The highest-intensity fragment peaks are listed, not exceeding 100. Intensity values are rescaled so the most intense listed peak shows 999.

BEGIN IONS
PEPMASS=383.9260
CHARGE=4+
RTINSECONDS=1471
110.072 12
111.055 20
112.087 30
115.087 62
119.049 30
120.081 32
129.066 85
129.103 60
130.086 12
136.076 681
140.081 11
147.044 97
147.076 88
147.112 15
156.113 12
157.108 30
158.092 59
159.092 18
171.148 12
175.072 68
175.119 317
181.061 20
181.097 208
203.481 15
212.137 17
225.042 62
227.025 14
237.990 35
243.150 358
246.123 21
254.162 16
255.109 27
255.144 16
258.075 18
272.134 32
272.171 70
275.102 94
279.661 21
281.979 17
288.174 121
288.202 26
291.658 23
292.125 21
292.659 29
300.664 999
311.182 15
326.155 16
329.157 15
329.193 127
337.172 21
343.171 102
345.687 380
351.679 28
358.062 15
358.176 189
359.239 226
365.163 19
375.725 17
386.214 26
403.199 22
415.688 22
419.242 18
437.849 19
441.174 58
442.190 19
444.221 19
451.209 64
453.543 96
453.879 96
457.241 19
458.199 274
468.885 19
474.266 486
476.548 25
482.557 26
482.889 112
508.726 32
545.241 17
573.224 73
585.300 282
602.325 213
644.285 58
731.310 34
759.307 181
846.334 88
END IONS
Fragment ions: 112.087 -> Imm-R-17, 147.076 -> a_2, 157.108 -> y_1-18, 158.092 -> y_1-17, 159.092 -> Imm-W, 175.072 -> b_2, 175.119 -> y_1, 243.150 -> y_4^2, 254.162 -> y_2-18, 255.144 -> y_2-17, 272.171 -> y_2, 291.658 -> y_5-18^2, 300.664 -> y_5^2, 311.182 -> y_3-18, 329.157 -> internal DRG, 329.193 -> y_3, 343.171 -> internal RN[Deamidated]A, 358.176 -> y_6^2, 415.688 -> y_7^2, 451.209 -> y_8^2, 453.543 -> y_11^3, 453.879 -> y_11^3 M+1, 458.199 -> internal RN[Deamidated]AD, 482.557 -> y_12^3, 508.726 -> y_9^2
Hits: {"SSWRN[Deamidated]ADDDRGPR": 0.99}
Molecular formula: C61H93N23O24
Precursor mass error: -1.0 ppm
Matched intensity: 41%
Taxon: Homo sapiens
Order not fixed by the main ion series: W3-R4

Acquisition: The analysed material came from Homo sapiens. For digestion, trypsin was used. Frag. method: HCD.